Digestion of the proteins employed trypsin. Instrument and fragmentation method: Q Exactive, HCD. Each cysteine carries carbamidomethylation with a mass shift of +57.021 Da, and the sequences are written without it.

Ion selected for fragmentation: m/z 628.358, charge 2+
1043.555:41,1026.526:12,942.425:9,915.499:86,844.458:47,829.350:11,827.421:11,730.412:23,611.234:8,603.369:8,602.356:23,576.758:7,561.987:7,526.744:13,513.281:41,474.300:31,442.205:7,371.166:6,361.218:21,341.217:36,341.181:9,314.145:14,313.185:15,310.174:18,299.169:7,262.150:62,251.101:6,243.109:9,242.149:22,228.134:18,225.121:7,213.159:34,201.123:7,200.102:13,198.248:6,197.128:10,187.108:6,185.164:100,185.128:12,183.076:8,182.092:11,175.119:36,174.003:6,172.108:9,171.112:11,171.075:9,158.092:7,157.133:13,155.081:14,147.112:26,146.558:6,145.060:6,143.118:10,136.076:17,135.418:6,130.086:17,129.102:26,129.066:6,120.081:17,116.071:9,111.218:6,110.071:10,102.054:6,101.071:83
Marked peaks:
y1: 175.119
y2: 262.150
y3: 361.218
y4: 474.300
y5: 602.356
y6: 730.412
y7: 844.458
y8: 915.499
y9: 1043.555
b2: 213.159
b3: 341.217
y1-17: 158.092
y7-17: 827.421
y9-17: 1026.526
y9-18^2: 513.281
a2: 185.164
internal QA-28: 172.108
internal VS: 187.108
internal QA: 200.102
internal LQ: 242.149
internal NQ: 243.109
internal LQA: 313.185
internal QAN: 314.145
internal NQQ: 371.166
internal QANQ: 442.205
immonium Q: 101.071
Interpretation: VLQANQQLVSR
Confidence: secure
Matched intensity: 66%; Observed mass: 1254.701 Da